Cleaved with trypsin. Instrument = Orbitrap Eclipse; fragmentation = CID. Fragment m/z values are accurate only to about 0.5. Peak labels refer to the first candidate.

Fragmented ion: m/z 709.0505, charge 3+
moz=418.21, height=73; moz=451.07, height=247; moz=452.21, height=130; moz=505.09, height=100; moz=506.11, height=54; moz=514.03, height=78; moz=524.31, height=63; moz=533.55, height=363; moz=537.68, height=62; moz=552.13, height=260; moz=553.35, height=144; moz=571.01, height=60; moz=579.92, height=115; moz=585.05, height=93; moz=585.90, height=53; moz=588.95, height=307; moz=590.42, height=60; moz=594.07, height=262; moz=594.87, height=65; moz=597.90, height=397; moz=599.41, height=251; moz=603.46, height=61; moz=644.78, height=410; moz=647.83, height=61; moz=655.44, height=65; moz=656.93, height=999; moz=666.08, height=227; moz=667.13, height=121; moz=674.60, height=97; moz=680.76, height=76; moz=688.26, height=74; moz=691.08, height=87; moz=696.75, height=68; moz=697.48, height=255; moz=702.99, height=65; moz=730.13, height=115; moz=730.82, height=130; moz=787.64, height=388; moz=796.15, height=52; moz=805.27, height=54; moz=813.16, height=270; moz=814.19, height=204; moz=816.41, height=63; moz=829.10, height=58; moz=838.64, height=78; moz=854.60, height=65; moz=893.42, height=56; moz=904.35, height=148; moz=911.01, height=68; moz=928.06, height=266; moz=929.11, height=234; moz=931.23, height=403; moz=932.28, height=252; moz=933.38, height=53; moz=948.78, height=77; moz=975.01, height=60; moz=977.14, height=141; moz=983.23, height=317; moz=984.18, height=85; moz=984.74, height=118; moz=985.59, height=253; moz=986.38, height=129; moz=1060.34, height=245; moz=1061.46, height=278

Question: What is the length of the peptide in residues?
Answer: Residue count: 13.

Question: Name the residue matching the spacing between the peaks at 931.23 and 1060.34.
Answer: A difference of 129.11 is observed; it matches glutamate (E), residue mass 129.04.

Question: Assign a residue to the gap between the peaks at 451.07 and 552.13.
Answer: The gap is 101.06, which matches threonine (T), residue mass 101.05.

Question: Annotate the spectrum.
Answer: 451.07: y1, 552.13: y2, 666.08: y3, 813.16: y4, 533.55: y6++, 597.90: y7++, 505.09: b2, 931.23: b6, 1060.34: b7, 656.93: b9++, 730.13: b10++, 787.64: b11++, 796.15: y4-NH3, 667.13: y3 M+1, 932.28: b6 M+1

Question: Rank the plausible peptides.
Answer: (+304.21)-LSPTIDEHDFNTK(+304.21)
Match confidence: 0.99

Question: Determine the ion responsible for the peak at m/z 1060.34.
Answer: m/z 1060.34, ion b7, the first 7 residues (LSPTIDE), charge 1+.